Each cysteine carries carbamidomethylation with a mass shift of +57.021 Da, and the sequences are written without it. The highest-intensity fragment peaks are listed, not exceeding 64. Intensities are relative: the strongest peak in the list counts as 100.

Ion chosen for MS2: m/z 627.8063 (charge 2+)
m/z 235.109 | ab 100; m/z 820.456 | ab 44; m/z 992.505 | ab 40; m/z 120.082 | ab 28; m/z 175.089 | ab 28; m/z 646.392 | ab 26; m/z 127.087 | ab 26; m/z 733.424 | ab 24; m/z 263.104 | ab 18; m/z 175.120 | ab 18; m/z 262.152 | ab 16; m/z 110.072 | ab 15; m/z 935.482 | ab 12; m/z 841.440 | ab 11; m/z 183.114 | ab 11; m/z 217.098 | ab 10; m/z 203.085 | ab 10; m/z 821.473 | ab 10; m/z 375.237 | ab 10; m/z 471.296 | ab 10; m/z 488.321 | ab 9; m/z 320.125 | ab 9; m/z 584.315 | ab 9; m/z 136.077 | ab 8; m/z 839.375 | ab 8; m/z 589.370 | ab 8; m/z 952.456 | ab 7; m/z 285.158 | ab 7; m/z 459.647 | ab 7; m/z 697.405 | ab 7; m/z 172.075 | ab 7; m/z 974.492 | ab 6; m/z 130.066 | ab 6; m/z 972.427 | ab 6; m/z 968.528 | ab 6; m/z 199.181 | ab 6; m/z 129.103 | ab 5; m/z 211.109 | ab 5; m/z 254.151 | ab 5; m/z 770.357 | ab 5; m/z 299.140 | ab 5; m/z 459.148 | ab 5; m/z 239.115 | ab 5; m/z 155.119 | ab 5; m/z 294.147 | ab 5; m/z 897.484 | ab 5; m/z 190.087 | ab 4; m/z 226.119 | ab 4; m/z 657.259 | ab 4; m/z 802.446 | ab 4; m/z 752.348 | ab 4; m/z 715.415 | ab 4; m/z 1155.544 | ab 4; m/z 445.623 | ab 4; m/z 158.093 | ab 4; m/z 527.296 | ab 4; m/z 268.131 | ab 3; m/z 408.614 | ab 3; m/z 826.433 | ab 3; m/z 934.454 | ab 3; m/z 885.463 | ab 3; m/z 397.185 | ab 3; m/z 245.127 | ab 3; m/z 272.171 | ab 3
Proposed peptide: DFGDSSGTLISR
Estimated confidence: 0.99
Modifications: none; Mass error: +7.4 ppm; Cleavages seen: 10 of 11; Protein's organism: Homo sapiens; Observed mass: 1253.598 Da
Labelled peaks:
m/z 235.109 | ab 100 | id a2; m/z 820.456 | ab 44 | id y8; m/z 992.505 | ab 40 | id y10; m/z 120.082 | ab 28 | id imm(F); m/z 175.089 | ab 28 | id n/a; m/z 646.392 | ab 26 | id y6; m/z 127.087 | ab 26 | id n/a; m/z 733.424 | ab 24 | id y7; m/z 263.104 | ab 18 | id b2; m/z 175.120 | ab 18 | id y1; m/z 262.152 | ab 16 | id y2; m/z 110.072 | ab 15 | id n/a; m/z 935.482 | ab 12 | id y9; m/z 841.440 | ab 11 | id n/a; m/z 183.114 | ab 11 | id n/a; m/z 217.098 | ab 10 | id n/a; m/z 203.085 | ab 10 | id n/a; m/z 821.473 | ab 10 | id n/a; m/z 375.237 | ab 10 | id y3; m/z 471.296 | ab 10 | id y4-NH3; m/z 488.321 | ab 9 | id y4; m/z 320.125 | ab 9 | id b3; m/z 584.315 | ab 9 | id n/a; m/z 136.077 | ab 8 | id n/a; m/z 839.375 | ab 8 | id n/a; m/z 589.370 | ab 8 | id y5; m/z 952.456 | ab 7 | id n/a; m/z 285.158 | ab 7 | id n/a; m/z 459.647 | ab 7 | id n/a; m/z 697.405 | ab 7 | id n/a; m/z 172.075 | ab 7 | id n/a; m/z 974.492 | ab 6 | id y10-H2O; m/z 130.066 | ab 6 | id n/a; m/z 972.427 | ab 6 | id n/a; m/z 968.528 | ab 6 | id n/a; m/z 199.181 | ab 6 | id n/a; m/z 129.103 | ab 5 | id n/a; m/z 211.109 | ab 5 | id n/a; m/z 254.151 | ab 5 | id n/a; m/z 770.357 | ab 5 | id n/a; m/z 299.140 | ab 5 | id n/a; m/z 459.148 | ab 5 | id n/a; m/z 239.115 | ab 5 | id n/a; m/z 155.119 | ab 5 | id n/a; m/z 294.147 | ab 5 | id n/a; m/z 897.484 | ab 5 | id n/a; m/z 190.087 | ab 4 | id n/a; m/z 226.119 | ab 4 | id n/a; m/z 657.259 | ab 4 | id n/a; m/z 802.446 | ab 4 | id y8-H2O; m/z 752.348 | ab 4 | id n/a; m/z 715.415 | ab 4 | id y7-H2O; m/z 1155.544 | ab 4 | id n/a; m/z 445.623 | ab 4 | id n/a; m/z 158.093 | ab 4 | id y1-NH3; m/z 527.296 | ab 4 | id n/a; m/z 268.131 | ab 3 | id n/a; m/z 408.614 | ab 3 | id n/a; m/z 826.433 | ab 3 | id n/a; m/z 934.454 | ab 3 | id n/a; m/z 885.463 | ab 3 | id n/a; m/z 397.185 | ab 3 | id n/a; m/z 245.127 | ab 3 | id y2-NH3; m/z 272.171 | ab 3 | id n/a

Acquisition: The sample analysed here came from Homo sapiens. These are HCD spectra.